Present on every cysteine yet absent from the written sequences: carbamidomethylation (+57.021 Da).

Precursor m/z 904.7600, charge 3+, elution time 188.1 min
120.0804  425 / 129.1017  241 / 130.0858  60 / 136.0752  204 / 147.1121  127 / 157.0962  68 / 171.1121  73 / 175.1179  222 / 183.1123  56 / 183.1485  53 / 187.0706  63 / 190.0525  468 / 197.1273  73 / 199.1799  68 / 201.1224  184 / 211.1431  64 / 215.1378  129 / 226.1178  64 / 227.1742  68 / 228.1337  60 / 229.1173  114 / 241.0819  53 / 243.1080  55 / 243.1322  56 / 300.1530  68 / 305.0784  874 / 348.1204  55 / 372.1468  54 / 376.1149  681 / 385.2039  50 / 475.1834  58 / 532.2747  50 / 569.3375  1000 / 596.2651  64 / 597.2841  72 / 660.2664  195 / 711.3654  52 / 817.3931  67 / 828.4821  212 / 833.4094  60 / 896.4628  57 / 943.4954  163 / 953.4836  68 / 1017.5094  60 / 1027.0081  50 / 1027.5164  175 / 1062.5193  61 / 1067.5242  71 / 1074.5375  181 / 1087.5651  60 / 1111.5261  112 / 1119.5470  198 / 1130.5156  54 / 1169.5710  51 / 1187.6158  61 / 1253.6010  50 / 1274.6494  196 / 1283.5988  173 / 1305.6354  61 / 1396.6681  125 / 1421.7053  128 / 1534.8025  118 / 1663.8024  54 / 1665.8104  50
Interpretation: [Acetyl]-M[Oxidation]DAVNAFNQELFSLMDMKPPISR, probability 0.99
PTMs: acetylation on the N-terminus and oxidation on M1
Formula: C118H186N30O37S3
Share of listed intensity explained: 72%
Bond coverage: 17 of 22
Order not fixed by the main ion series: Q9-E10, M17-K18, P19-S22
Annotation:
- y5, 569.3375
- b2, 305.0784
- b3, 376.1149
- b1, 190.0525
- F immonium, 120.0804
- y1, 175.1179
- y7, 828.4821
- y19(2+), 1119.5470
- y11, 1274.6494
- b6, 660.2664
- SL internal, 201.1224
- y9, 1074.5375
- y8, 943.4954
- EL-CO internal, 215.1378
- y12, 1421.7053
- y13, 1534.8025
- AV internal, 171.1121
- y16(2+), 953.4836
- b6-CH4SO, 596.2651
- PI internal, 211.1431
- DA internal, 187.0706
- y10, 1187.6158
- y18(2+), 1062.5193
- y4-NH3(2+), 228.1337
- b4, 475.1834
- y15(2+), 896.4628
- EL internal, 243.1322
- SL-H2O internal, 183.1123
- a3, 348.1204
- NQ internal, 243.1080
- NQE internal, 372.1468
- b2-CH4SO, 241.0819
- PI-CO internal, 183.1485
- y12(2+), 711.3654
- y17(2+), 1027.0081
- y22-NH3(2+), 1253.6010

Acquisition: The sample was taken from Homo sapiens. Experimental condition: run type: fraction series; strain: HEK293; material: cells; dose: 1 mg peptide; fraction: 01. The protease used was trypsin. Peptide fragmentation: HCD.